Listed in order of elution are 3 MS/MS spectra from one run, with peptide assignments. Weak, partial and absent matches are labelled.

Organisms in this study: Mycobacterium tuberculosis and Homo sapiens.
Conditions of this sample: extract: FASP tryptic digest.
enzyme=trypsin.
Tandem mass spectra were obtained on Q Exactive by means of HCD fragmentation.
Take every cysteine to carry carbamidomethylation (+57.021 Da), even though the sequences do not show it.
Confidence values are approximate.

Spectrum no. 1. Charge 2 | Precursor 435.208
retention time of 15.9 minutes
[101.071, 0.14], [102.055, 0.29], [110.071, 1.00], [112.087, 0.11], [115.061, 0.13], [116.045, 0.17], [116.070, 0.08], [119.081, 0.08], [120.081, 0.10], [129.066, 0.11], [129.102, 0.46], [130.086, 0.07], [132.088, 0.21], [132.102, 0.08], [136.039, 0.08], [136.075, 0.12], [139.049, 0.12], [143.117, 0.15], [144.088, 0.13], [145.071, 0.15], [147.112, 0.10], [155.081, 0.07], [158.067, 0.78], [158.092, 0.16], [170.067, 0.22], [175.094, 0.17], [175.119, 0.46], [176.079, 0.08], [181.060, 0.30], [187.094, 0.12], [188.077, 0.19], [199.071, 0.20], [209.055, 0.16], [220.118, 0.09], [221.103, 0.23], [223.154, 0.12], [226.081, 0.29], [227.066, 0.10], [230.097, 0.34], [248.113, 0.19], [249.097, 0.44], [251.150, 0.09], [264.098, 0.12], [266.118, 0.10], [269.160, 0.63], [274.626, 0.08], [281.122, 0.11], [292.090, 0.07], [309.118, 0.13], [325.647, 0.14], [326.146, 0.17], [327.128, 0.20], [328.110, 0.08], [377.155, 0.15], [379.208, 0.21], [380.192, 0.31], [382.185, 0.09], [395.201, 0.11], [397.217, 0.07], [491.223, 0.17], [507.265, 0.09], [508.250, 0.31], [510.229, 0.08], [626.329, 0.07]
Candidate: ENTQQHI [0.95]
Protein's organism: Homo sapiens
Peak assignments:
[101.071, 0.14] (imm. Q), [102.055, 0.29] (a1), [110.071, 1.00] (imm. H), [112.087, 0.11] (unknown), [115.061, 0.13] (unknown), [116.045, 0.17] (unknown), [116.070, 0.08] (unknown), [119.081, 0.08] (unknown), [120.081, 0.10] (unknown), [129.066, 0.11] (unknown), [129.102, 0.46] (unknown), [130.086, 0.07] (unknown), [132.088, 0.21] (unknown), [132.102, 0.08] (y1), [136.039, 0.08] (unknown), [136.075, 0.12] (unknown), [139.049, 0.12] (unknown), [143.117, 0.15] (unknown), [144.088, 0.13] (unknown), [145.071, 0.15] (unknown), [147.112, 0.10] (unknown), [155.081, 0.07] (unknown), [158.067, 0.78] (unknown), [158.092, 0.16] (unknown), [170.067, 0.22] (unknown), [175.094, 0.17] (unknown), [175.119, 0.46] (unknown), [176.079, 0.08] (unknown), [181.060, 0.30] (unknown), [187.094, 0.12] (unknown), [188.077, 0.19] (unknown), [199.071, 0.20] (unknown), [209.055, 0.16] (unknown), [220.118, 0.09] (unknown), [221.103, 0.23] (unknown), [223.154, 0.12] (unknown), [226.081, 0.29] (b2-H2O), [227.066, 0.10] (b2-NH3), [230.097, 0.34] (unknown), [248.113, 0.19] (unknown), [249.097, 0.44] (unknown), [251.150, 0.09] (y2-H2O), [264.098, 0.12] (unknown), [266.118, 0.10] (unknown), [269.160, 0.63] (y2), [274.626, 0.08] (unknown), [281.122, 0.11] (unknown), [292.090, 0.07] (unknown), [309.118, 0.13] (unknown), [325.647, 0.14] (unknown), [326.146, 0.17] (unknown), [327.128, 0.20] (b3-H2O), [328.110, 0.08] (b3-NH3), [377.155, 0.15] (unknown), [379.208, 0.21] (y3-H2O), [380.192, 0.31] (y3-NH3), [382.185, 0.09] (unknown), [395.201, 0.11] (unknown), [397.217, 0.07] (y3), [491.223, 0.17] (unknown), [507.265, 0.09] (y4-H2O), [508.250, 0.31] (y4-NH3), [510.229, 0.08] (unknown), [626.329, 0.07] (y5)

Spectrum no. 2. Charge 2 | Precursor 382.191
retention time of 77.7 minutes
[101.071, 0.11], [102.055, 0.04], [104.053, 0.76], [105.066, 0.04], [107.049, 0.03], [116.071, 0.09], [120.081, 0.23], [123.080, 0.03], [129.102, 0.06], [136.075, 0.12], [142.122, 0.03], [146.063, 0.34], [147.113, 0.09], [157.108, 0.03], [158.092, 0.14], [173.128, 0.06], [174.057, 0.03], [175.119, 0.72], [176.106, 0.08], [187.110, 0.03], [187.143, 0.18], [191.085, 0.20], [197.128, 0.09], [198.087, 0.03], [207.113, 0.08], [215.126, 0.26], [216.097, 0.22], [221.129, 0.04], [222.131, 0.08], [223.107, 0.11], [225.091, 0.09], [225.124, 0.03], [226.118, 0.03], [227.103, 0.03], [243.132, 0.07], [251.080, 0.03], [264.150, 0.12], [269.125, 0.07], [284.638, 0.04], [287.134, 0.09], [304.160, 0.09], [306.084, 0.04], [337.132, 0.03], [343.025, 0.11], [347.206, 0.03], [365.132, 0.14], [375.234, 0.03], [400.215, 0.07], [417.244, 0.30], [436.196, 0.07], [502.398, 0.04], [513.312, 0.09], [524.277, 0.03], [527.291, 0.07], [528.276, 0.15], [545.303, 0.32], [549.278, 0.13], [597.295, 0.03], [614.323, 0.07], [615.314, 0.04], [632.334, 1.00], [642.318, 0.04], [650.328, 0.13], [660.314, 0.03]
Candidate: no reliable match

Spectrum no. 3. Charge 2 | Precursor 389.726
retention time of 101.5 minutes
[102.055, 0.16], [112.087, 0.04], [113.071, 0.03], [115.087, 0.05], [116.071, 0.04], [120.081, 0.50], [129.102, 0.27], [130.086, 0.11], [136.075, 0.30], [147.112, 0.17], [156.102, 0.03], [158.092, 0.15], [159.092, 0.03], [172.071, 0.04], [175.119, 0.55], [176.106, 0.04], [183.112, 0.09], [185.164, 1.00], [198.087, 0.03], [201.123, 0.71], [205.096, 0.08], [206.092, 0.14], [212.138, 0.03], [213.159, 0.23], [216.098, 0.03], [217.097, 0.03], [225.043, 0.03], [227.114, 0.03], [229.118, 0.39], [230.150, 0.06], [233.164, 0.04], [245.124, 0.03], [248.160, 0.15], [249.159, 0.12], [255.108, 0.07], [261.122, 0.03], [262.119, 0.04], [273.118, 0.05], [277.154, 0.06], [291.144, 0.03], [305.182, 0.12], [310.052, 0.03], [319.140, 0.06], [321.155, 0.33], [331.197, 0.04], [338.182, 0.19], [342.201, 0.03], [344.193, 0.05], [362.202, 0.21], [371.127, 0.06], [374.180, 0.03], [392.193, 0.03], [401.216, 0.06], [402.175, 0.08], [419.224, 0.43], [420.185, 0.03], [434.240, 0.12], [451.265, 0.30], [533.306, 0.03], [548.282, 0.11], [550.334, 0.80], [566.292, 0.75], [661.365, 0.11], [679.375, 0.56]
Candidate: LVFASNK [0.40]; alternatively something unlisted [0.60]
Peak assignments:
[102.055, 0.16] (unknown), [112.087, 0.04] (unknown), [113.071, 0.03] (unknown), [115.087, 0.05] (unknown), [116.071, 0.04] (unknown), [120.081, 0.50] (imm. F), [129.102, 0.27] (y1-H2O), [130.086, 0.11] (y1-NH3), [136.075, 0.30] (unknown), [147.112, 0.17] (y1), [156.102, 0.03] (unknown), [158.092, 0.15] (unknown), [159.092, 0.03] (unknown), [172.071, 0.04] (unknown), [175.119, 0.55] (unknown), [176.106, 0.04] (unknown), [183.112, 0.09] (unknown), [185.164, 1.00] (a2), [198.087, 0.03] (unknown), [201.123, 0.71] (unknown), [205.096, 0.08] (unknown), [206.092, 0.14] (unknown), [212.138, 0.03] (unknown), [213.159, 0.23] (b2), [216.098, 0.03] (unknown), [217.097, 0.03] (unknown), [225.043, 0.03] (unknown), [227.114, 0.03] (unknown), [229.118, 0.39] (unknown), [230.150, 0.06] (unknown), [233.164, 0.04] (unknown), [245.124, 0.03] (unknown), [248.160, 0.15] (unknown), [249.159, 0.12] (unknown), [255.108, 0.07] (internal-ASN-H2O), [261.122, 0.03] (unknown), [262.119, 0.04] (unknown), [273.118, 0.05] (internal-ASN), [277.154, 0.06] (unknown), [291.144, 0.03] (unknown), [305.182, 0.12] (unknown), [310.052, 0.03] (unknown), [319.140, 0.06] (unknown), [321.155, 0.33] (unknown), [331.197, 0.04] (unknown), [338.182, 0.19] (unknown), [342.201, 0.03] (unknown), [344.193, 0.05] (unknown), [362.202, 0.21] (unknown), [371.127, 0.06] (unknown), [374.180, 0.03] (unknown), [392.193, 0.03] (unknown), [401.216, 0.06] (y4-H2O), [402.175, 0.08] (unknown), [419.224, 0.43] (y4), [420.185, 0.03] (internal-FASN), [434.240, 0.12] (unknown), [451.265, 0.30] (unknown), [533.306, 0.03] (unknown), [548.282, 0.11] (y5-H2O), [550.334, 0.80] (unknown), [566.292, 0.75] (y5), [661.365, 0.11] (unknown), [679.375, 0.56] (unknown)